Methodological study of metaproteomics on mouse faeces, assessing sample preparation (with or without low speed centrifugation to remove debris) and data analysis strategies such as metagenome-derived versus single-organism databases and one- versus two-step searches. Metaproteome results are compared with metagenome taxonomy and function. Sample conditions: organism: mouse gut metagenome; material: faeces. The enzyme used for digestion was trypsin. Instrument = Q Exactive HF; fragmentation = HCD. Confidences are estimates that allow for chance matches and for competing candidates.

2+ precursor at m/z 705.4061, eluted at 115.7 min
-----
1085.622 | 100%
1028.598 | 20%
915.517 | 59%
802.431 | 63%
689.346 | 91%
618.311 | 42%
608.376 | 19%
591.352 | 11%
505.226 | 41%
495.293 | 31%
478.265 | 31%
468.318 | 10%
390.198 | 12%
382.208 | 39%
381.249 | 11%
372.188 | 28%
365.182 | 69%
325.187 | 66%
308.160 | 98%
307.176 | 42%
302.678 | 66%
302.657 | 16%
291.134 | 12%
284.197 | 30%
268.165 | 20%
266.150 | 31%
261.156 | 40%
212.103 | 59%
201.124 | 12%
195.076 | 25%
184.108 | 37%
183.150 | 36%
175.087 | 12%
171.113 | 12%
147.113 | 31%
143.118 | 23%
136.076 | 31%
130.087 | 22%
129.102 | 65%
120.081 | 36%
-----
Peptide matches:
1) NPLGLLIALDENK (weak, 50%)
2) NPLGLIIALDENK (weak, 50%)
Measured neutral mass: 1408.798 Da
Labelled peaks (best match):
-----
1085.622 | 100% [y10]
1028.598 | 20% [y9]
915.517 | 59% [y8]
802.431 | 63% [y7]
689.346 | 91% [y6]
618.311 | 42% [y5]
608.376 | 19% [b6]
591.352 | 11% [b6-NH3]
505.226 | 41% [y4]
495.293 | 31% [b5]
478.265 | 31% [b5-NH3]
468.318 | 10% [?]
390.198 | 12% [y3]
382.208 | 39% [b4]
381.249 | 11% [int. PLGL]
372.188 | 28% [y3-H2O]
365.182 | 69% [b4-NH3]
325.187 | 66% [b3]
308.160 | 98% [b3-NH3]
307.176 | 42% [b3-H2O]
302.678 | 66% [?]
302.657 | 16% [?]
291.134 | 12% [?]
284.197 | 30% [int. LGL]
268.165 | 20% [int. PLG]
266.150 | 31% [?]
261.156 | 40% [y2]
212.103 | 59% [b2]
201.124 | 12% [?]
195.076 | 25% [b2-NH3]
184.108 | 37% [a2]
183.150 | 36% [?]
175.087 | 12% [?]
171.113 | 12% [int. LG]
147.113 | 31% [y1]
143.118 | 23% [int. LG-CO]
136.076 | 31% [?]
130.087 | 22% [y1-NH3]
129.102 | 65% [y1-H2O]
120.081 | 36% [?]
-----